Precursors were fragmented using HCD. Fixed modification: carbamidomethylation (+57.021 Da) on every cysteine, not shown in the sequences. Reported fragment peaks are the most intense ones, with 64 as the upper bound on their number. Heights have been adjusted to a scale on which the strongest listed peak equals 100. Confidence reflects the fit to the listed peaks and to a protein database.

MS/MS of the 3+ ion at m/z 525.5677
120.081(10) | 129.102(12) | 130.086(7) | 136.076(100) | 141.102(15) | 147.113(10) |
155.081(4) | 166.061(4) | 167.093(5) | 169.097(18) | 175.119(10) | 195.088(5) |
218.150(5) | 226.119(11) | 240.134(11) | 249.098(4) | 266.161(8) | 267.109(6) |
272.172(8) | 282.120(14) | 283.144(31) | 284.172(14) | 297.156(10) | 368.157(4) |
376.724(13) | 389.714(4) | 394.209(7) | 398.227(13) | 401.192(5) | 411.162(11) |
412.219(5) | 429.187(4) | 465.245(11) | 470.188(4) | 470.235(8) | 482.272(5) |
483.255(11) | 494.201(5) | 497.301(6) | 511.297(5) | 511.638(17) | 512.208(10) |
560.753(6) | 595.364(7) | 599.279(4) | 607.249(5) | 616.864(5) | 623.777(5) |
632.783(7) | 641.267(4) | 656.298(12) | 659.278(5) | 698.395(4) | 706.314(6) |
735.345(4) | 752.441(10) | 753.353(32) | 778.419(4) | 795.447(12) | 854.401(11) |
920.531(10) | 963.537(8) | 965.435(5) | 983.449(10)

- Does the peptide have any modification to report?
  No, there is none to report.

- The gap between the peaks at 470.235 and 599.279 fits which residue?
  Peak-to-peak difference 129.044; matches glutamate (E), residue mass 129.043.

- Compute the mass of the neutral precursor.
  1573.681 Da, found by subtracting 1.00728 from the m/z and multiplying the difference by 3.

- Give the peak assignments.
  * 147.113 = y1
* 284.172 = y2
* 470.235 = y4
* 599.279 = y5
* 656.298 = y6
* 753.353 = y7
* 854.401 = y8
* 983.449 = y9
* 560.753 = y10++
* 632.783 = y12++
* 706.314 = y13++
* 129.102 = y1-H2O
* 130.086 = y1-NH3
* 266.161 = y2-H2O
* 735.345 = y7-H2O
* 965.435 = y9-H2O
* 623.777 = y12-H2O++
* 283.144 = a2
* 155.081 = PG internal
* 167.093 = GH-CO internal
* 195.088 = GH internal
* 249.098 = HE-H2O internal
* 267.109 = HE internal
* 282.120 = SGH internal
* 368.157 = HET internal
* 411.162 = SGHE internal
* 429.187 = FSGH internal
* 470.188 = PGEGE internal
* 607.249 = PGEGEH internal
* 120.081 = Imm-F
* 136.076 = Imm-Y

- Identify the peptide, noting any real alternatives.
  YFSGHETPGEGEHK
Assignment confidence: 0.99
Close rivals: none in contention